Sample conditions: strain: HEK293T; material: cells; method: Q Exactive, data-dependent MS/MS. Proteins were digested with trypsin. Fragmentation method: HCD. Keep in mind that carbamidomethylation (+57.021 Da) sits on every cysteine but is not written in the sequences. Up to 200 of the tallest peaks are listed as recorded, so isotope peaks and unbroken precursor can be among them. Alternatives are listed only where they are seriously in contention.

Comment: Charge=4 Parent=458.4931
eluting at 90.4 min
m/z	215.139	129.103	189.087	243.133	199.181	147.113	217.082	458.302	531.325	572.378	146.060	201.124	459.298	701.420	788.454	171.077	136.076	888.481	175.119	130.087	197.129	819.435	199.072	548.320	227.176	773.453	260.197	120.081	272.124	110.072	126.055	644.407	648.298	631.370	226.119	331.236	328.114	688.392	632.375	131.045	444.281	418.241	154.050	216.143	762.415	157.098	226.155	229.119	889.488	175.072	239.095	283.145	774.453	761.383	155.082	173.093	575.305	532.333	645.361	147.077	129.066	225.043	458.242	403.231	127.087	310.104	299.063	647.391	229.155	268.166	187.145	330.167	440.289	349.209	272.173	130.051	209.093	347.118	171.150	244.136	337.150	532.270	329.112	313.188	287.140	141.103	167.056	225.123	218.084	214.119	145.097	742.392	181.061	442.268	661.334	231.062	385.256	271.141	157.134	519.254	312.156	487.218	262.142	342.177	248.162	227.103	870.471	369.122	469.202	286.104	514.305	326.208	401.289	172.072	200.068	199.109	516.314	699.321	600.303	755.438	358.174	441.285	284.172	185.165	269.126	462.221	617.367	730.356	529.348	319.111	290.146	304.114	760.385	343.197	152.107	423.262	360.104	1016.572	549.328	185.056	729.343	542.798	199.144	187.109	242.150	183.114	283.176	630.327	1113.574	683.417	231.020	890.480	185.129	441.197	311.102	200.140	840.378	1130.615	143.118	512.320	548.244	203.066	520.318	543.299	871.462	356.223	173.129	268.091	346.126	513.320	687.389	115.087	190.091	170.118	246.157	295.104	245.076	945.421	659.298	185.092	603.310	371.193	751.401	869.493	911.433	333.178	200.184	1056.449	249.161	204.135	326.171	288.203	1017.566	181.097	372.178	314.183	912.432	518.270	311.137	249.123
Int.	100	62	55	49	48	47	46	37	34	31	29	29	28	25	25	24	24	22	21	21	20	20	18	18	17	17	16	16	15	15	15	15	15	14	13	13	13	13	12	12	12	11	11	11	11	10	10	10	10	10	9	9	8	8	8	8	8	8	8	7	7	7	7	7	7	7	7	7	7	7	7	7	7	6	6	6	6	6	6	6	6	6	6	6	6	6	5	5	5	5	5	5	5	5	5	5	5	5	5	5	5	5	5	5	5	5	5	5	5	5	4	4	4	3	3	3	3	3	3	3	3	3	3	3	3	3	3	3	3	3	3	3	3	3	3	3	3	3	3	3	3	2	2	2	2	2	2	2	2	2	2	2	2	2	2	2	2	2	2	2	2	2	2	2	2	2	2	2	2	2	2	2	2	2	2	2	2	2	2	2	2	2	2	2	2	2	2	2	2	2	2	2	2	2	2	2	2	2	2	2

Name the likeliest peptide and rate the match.
LESELENKDEILRDK - 99%

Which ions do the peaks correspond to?
129.103 is y1-H2O; 130.087 is y1-NH3; 147.113 is y1; 215.139 is a2; 216.143 is a2 isotope; 225.123 is b2-H2O; 243.133 is b2; 244.136 is b2 isotope; 262.142 is y2; 312.156 is b3-H2O; 328.114 is internal ESE-H2O; 330.167 is b3; 346.126 is internal ESE; 358.174 is internal NKD; 372.178 is internal ELE; 418.241 is y3; 441.197 is b4-H2O; 487.218 is internal ENKD; 512.320 is internal EILR; 514.305 is y4-NH3; 531.325 is y4; 644.407 is y5; 742.392 is y12-H2O++; 751.401 is y12++; 755.438 is y6-H2O; 773.453 is y6; 774.453 is y6 isotope; 870.471 is y7-H2O; 871.462 is y7-NH3; 888.481 is y7; 889.488 is y7 isotope; 1016.572 is y8; 1130.615 is y9

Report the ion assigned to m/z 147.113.
m/z 147.113 is y1: the last residue (K), charge 1+.